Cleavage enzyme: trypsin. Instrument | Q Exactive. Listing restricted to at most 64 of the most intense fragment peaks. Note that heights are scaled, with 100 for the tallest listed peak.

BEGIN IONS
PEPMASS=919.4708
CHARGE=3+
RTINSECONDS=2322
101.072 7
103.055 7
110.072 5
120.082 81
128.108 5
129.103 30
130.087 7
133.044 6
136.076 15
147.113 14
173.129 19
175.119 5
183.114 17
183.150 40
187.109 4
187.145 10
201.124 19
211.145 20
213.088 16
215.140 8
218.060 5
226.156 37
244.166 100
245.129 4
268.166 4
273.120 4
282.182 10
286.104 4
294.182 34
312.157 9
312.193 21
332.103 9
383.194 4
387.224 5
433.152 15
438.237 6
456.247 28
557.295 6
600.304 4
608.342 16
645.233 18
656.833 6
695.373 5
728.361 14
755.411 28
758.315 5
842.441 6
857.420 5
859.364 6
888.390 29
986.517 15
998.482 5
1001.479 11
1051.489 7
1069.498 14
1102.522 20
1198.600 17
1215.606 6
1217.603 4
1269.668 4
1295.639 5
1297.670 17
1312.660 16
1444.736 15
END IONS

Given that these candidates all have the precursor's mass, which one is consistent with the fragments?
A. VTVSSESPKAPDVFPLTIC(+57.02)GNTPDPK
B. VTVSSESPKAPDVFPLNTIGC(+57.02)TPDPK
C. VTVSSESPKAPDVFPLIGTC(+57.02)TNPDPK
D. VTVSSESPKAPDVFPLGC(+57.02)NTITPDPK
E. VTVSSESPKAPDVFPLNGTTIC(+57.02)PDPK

Pick A, VTVSSESPKAPDVFPLTIC(+57.02)GNTPDPK. Matched b and y ions by option: 17 for A, 14 for B, 13 for C, 14 for D and 13 for E.

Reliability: 0.99
Fragment annotation:
y2 244.17
Imm-F 120.08
PL-CO internal 183.15
y2-H2O 226.16
PLT-H2O internal 294.18
y1-H2O 129.10
y8 888.39
y4 456.25
PLT internal 312.19
y10 1102.52
PL internal 211.15
a2 173.13
b2 201.12
b2-H2O 183.11
b12 1198.60
b13 1297.67
PD internal 213.09
y12 1312.66
PKAPDV internal 608.34
b14 1444.74
b10 986.52
C(+57.02)GNT internal 433.15
y7 728.36
y1 147.11
y9 1001.48
b3-H2O 282.18
LT-CO internal 187.15
C(+57.02)GN internal 332.10
PDV internal 312.16
LT internal 215.14
y1-NH3 130.09
y5 557.30
Imm-C(cam) 133.04
y4-H2O 438.24
y11 1215.61
y12(2+) 656.83
y12-NH3 1295.64
C(+57.02)G internal 218.06
b4 387.22
FP internal 245.13
GNT internal 273.12
VS internal 187.11
APDV internal 383.19
a13 1269.67